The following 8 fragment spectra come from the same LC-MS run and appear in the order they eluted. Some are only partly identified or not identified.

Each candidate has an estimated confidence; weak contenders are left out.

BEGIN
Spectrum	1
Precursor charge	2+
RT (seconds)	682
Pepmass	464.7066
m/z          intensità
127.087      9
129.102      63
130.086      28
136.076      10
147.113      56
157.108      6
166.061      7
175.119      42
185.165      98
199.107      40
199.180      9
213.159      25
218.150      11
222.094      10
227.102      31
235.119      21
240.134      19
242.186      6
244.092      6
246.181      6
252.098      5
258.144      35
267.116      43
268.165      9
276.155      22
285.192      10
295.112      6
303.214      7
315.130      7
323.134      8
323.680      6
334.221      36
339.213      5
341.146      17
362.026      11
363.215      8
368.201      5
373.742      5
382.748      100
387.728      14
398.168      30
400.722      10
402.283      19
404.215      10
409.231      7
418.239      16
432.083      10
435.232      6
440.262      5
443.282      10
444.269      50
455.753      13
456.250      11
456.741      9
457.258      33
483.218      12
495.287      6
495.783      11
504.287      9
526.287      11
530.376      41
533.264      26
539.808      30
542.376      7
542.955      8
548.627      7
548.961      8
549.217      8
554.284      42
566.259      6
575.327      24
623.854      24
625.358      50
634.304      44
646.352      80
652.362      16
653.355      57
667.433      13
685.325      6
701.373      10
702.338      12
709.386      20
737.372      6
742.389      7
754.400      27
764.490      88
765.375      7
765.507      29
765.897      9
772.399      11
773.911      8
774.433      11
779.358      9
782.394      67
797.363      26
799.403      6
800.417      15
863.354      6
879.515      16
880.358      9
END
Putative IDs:
1) MYTEGEAK	probable, 90%
Calculated monoisotopic mass: 927.4008 Da
Bond coverage: 5 of 7
Protein's organism: Mus musculus
Peaks accounted for:
y1-H2O	129.10
y1-NH3	130.09
imm. Y	136.08
y1	147.11
y2	218.15
a2	267.12
b2	295.11
y4	404.22
y6	634.30
y7-H2O	779.36
y7	797.36
Likely co-fragmented peptide: VIPENGPAAQDPHKVKR, charge 4, m/z 464.76; its peaks: y1 175.12, b2 213.16, y2 303.21, y3 402.28, y4 530.38, y5 667.43, y6 764.49, y7 879.52

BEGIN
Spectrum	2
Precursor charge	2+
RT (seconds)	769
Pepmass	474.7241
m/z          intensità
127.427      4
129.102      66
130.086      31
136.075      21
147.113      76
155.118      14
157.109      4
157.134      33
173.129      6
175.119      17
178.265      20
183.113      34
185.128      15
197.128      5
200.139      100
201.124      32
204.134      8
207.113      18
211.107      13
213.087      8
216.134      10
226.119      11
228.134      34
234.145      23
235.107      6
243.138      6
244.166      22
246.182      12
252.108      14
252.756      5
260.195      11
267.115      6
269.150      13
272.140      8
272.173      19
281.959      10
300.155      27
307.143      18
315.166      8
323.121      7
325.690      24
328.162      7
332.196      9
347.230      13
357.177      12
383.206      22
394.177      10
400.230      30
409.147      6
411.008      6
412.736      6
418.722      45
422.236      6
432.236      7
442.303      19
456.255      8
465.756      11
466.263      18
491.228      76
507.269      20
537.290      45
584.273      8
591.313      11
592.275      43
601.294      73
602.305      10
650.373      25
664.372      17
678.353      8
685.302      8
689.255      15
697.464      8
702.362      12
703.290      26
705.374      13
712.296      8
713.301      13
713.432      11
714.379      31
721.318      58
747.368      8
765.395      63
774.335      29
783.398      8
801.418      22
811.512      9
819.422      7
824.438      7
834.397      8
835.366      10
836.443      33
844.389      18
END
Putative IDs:
1) NLETPSC[Carbamidomethyl]K	secure, 99%
Calculated monoisotopic mass: 947.4382 Da
Bond coverage: 7 of 7
Protein's organism: Mus musculus
Peaks accounted for:
y1-H2O	129.10
y1-NH3	130.09
y1	147.11
a2	200.14
b2-NH3	211.11
b2	228.13
y2	307.14
b3	357.18
y3	394.18
y4	491.23
y5	592.28
y6	721.32
y7	834.40
Likely co-fragmented peptide: IADLHQPR, charge 2, m/z 475.26; its peaks: y1 175.12, b2 185.13, y2 272.17, b3 300.16, y3 400.23, y4 537.29, y5 650.37, b6 678.35, y6 765.40, y7 836.44

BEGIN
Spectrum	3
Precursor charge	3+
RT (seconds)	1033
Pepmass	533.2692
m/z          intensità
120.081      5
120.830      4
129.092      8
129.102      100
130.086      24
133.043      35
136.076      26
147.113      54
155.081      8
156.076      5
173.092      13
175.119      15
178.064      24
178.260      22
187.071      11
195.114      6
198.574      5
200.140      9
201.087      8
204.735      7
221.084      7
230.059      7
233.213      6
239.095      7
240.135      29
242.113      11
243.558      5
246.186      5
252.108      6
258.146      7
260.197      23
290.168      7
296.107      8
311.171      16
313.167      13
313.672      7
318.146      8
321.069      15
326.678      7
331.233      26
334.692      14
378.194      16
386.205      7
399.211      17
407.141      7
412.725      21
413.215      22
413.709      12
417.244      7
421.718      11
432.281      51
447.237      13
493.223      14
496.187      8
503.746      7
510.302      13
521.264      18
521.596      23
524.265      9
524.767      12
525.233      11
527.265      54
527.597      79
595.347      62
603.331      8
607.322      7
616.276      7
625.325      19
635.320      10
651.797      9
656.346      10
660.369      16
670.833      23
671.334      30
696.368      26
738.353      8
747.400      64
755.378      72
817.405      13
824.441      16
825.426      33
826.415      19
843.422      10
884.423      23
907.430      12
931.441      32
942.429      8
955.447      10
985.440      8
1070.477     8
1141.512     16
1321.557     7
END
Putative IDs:
1) EKAKADAEC[Carbamidomethyl]YTALK	secure, 99%
Calculated monoisotopic mass: 1596.7818 Da
Bond coverage: 12 of 13
Protein's organism: Mus musculus
Peaks accounted for:
y1-H2O	129.10
y1-NH3	130.09
imm. C(cam)	133.04
imm. Y	136.08
y1	147.11
internal TA-H2O	155.08
internal TA	173.09
internal AD	187.07
internal KA	200.14
internal AE	201.09
b2-H2O	240.14
b2	258.15
y2	260.20
b3-H2O	311.17
b6-H2O^2	313.17
y3	331.23
y6^2	378.19
internal AKAD	386.21
b8-H2O^2	413.22
y4	432.28
b9-H2O^2	493.22
internal C[Carbamidomethyl]YTA	496.19
b5-H2O	510.30
p-H2O^3	527.27
p-NH3^3	527.60
y5	595.35
b6-H2O	625.33
y11^2	635.32
y12^2	670.83
y12^2 13C	671.33
b7-H2O	696.37
y6-NH3	738.35
y6	755.38
b8-H2O	825.43
b8	843.42
y7	884.42
y8	955.45
b9-H2O	985.44
y9	1070.48
y10	1141.51
b12-NH3	1321.56

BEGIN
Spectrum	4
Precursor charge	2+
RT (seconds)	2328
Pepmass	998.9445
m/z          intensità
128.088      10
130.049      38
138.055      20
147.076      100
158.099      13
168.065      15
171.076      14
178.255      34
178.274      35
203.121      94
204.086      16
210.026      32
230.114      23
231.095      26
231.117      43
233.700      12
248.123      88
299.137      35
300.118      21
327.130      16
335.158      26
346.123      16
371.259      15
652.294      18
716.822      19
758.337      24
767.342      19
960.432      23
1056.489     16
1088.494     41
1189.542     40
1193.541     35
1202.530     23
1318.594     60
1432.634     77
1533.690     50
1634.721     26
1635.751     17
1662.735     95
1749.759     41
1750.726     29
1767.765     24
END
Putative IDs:
1) MVTEDEVRQTENTESTQ	secure, 99%
Calculated monoisotopic mass: 1995.8691 Da
Bond coverage: 11 of 16
Protein's organism: Mus musculus
Peaks accounted for:
y1-NH3	130.05
y1	147.08
a2	203.12
y2-H2O	230.11
y2-NH3	231.10
b2	231.12
y2	248.12
y3	335.16
internal TED	346.12
b12^2	716.82
b13-H2O^2	758.34
b13^2	767.34
b8	960.43
b9	1088.49
b10	1189.54
y10	1193.54
b11	1318.59
b12	1432.63
b13	1533.69
b14	1662.74
b15	1749.76

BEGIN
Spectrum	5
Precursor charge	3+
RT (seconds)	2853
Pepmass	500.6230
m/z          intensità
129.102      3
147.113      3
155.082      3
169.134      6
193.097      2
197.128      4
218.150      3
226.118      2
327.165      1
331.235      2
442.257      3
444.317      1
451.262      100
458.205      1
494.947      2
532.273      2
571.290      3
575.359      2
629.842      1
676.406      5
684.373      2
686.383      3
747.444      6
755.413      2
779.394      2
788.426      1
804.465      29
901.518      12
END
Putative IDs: no confident match
Seems to contain ions of: VPGATMLLAK, charge 2, m/z 500.80; its peaks: y1 147.11, b2 197.13, y2 218.15, y3 331.24, y4 444.32, y5 575.36, y6 676.41, y7 747.44, y8 804.47, y9 901.52

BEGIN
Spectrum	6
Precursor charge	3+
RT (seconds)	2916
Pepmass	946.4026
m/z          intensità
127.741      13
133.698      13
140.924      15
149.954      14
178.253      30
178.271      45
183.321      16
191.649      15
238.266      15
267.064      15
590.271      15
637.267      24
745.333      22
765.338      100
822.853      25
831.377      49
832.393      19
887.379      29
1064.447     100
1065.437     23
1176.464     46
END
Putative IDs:
1) SFC[Carbamidomethyl]HEEKEEPPFQQPSDPEGC[Carbamidomethyl]FR	uncertain, 60%
Peaks accounted for:
b10^2	637.27
y6	765.34
y14-NH3^2	822.85
y14^2	831.38
b14^2	887.38
y9	1064.45
b9	1176.46

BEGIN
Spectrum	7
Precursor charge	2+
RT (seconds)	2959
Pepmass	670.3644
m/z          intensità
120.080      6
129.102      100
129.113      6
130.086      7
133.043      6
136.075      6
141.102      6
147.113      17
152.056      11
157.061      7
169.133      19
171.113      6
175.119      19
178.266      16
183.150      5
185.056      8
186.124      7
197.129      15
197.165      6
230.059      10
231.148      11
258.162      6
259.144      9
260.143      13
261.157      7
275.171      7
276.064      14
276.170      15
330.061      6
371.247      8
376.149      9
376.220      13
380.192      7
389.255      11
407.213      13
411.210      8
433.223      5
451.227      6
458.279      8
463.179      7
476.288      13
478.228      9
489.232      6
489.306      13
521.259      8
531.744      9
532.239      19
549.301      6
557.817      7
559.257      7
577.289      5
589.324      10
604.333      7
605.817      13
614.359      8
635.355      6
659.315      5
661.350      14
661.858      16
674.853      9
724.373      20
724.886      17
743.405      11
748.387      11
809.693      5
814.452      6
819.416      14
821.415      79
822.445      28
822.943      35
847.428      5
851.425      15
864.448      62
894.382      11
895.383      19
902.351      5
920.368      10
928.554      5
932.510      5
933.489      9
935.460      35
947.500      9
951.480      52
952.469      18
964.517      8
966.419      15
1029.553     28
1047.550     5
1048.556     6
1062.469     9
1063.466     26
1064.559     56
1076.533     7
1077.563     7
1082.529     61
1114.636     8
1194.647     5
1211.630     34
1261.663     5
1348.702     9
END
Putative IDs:
1) KFLSPYDLTQK	secure, 99%
Calculated monoisotopic mass: 1338.7184 Da
Bond coverage: 9 of 10
Protein's organism: Mus musculus
Peaks accounted for:
imm. F	120.08
y1-H2O	129.10
y1-NH3	130.09
imm. Y	136.08
y1	147.11
b2-H2O	258.16
b2-NH3	259.14
y2	275.17
b2	276.17
b3-H2O	371.25
internal PYD	376.15
y3	376.22
b3	389.26
b4-H2O	458.28
internal SPYD	463.18
b4	476.29
internal PYDL	489.23
y4	489.31
y5	604.33
p-NH3^2	661.86
y7-NH3	847.43
b7	851.43
y7	864.45
y8	951.48
b8	964.52
b9-H2O	1047.55
b9-H2O 13C	1048.56
y9	1064.56
y10	1211.63
Likely co-fragmented peptide: MKFNPFVTSDR, charge 2, m/z 671.33; its peaks: y1 175.12, b2 260.14, b3 407.21, y4 478.23, y7 821.42, y8 935.46, y9 1082.53

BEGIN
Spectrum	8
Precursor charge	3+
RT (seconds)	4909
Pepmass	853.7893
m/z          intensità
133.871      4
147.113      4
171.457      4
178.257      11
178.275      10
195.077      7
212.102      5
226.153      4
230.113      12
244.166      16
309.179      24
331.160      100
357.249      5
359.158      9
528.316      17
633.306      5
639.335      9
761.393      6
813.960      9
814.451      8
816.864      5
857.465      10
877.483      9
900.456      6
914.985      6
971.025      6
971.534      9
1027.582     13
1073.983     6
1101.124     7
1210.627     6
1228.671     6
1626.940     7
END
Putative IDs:
1) TQEFILNSPTVTSIKWWPGGLGK	probable, 90%
Calculated monoisotopic mass: 2558.3533 Da
Bond coverage: 10 of 22
Peaks accounted for:
y1	147.11
b2-H2O	212.10
b2	230.11
a3	331.16
b3	359.16
y6	528.32
y15^2	813.96
y16^2	857.47
y8	900.46
b16-NH3^2	914.99
y18^2	971.03
y18^2 13C	971.53
y19^2	1027.58
y20^2	1101.12
y11	1228.67

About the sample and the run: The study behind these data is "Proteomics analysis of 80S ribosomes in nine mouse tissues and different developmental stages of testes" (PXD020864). Organism of origin: Mus musculus. 80S monosomes isolated; proteins extracted in urea buffer, trypsin digested, desalted on tC18 Sep-Pak; nanoLC (Easy-nLC 1200, PepMap C18 trap and 25 cm analytical column) coupled to Orbitrap Fusion Lumos. The sample: material: kidney; time: adult; extract: 80S ribosome (monosome) proteins. For digestion, trypsin was used. For these measurements the instrument was Orbitrap Fusion Lumos and fragmentation was done by HCD.